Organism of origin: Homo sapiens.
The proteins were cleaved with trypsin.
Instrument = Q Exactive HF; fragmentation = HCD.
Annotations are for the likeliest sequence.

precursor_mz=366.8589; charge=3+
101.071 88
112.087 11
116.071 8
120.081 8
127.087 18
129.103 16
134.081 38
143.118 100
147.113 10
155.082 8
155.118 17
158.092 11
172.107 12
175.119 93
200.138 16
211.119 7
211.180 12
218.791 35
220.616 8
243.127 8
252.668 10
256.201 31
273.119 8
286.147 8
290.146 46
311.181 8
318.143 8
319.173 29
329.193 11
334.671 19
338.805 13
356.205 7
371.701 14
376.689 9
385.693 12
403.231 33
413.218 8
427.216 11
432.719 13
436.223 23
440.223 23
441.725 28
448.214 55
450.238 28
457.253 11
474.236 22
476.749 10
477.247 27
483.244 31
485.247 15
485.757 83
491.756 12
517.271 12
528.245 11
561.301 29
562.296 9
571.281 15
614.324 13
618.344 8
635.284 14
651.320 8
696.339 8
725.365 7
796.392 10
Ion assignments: 101.071 = a(1), 112.087 = imm R-17, 158.092 = y(1)-17, 172.107 = a(2), 175.119 = y(1), 243.127 = b(4)^2, 273.119 = y(2)-17, 290.146 = y(2), 356.205 = b(3), 403.231 = y(3), 441.725 = y(7)-17^2, 450.238 = y(7)^2, 457.253 = a(4), 476.749 = y(8)-18^2, 477.247 = y(8)-17^2, 485.247 = b(4), 485.757 = y(8)^2, 517.271 = y(4), 614.324 = y(5), 696.339 = b(6), 725.365 = y(6)-18
Peptide: [+57.0215]-AAREPNIDR 0.85
PTMs: carbamidomethylation on the N-terminus; Error: -2.6 ppm; Matched intensity: 42%; Bond coverage: 8 of 8; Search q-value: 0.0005; From protein: Eukaryotic translation initiation factor 4B (EIF4B, P23588); Protein positions: 79-87; Protein's organism: Homo sapiens; Measured neutral mass: 1097.555 Da; Order not shown by the fragments: none